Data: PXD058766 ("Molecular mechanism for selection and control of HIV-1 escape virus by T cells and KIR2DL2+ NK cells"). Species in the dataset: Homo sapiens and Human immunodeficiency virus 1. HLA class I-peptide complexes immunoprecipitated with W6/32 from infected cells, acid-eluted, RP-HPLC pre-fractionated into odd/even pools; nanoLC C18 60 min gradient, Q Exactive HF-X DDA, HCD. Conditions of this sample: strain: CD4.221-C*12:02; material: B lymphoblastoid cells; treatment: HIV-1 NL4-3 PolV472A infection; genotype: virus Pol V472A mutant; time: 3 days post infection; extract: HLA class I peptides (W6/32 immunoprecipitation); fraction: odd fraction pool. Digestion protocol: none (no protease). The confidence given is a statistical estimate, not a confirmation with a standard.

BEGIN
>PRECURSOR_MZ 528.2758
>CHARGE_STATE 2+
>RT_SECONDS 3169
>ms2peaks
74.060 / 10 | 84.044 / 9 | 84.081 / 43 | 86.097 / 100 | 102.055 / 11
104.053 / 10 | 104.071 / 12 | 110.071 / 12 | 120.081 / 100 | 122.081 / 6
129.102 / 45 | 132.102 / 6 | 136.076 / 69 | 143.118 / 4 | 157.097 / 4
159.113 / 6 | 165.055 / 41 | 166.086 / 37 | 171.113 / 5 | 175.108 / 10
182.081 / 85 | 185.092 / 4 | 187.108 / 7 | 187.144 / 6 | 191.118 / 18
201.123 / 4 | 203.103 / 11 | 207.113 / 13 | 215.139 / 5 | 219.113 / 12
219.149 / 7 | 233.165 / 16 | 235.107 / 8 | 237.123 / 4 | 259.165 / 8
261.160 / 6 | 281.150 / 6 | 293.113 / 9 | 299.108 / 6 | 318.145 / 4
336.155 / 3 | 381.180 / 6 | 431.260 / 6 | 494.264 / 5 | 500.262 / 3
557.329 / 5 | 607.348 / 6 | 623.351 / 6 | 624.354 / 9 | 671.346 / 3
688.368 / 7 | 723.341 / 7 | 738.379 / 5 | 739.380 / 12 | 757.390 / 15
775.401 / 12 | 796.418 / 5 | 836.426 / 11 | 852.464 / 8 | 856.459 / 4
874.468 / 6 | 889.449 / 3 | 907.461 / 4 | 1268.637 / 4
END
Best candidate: KSVELMSVY
Conf.: secure
Close rivals: n/a
Formula: C47H78N10O15S | Monoisotopic mass: 1054.5369 Da | Mass error: +0.2 ppm | Intensity explained: 43% | Cleavages seen: 4 of 8 | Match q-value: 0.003 | Species: Homo sapiens | Neutral mass: 1054.537 Da
Peaks accounted for: 84.044 is imm(E-H2O) | 84.081 is imm(K-NH3) | 86.097 is imm(L/I) | 102.055 is imm(E) | 104.053 is imm(M) | 136.076 is imm(Y) | 182.081 is y1 | 281.150 is y2 | 318.145 is int. MSV | 557.329 is b5 | 671.346 is b6-NH3 | 688.368 is b6 | 723.341 is y6-H2O | 757.390 is b7-H2O | 775.401 is b7 | 856.459 is b8-H2O | 874.468 is b8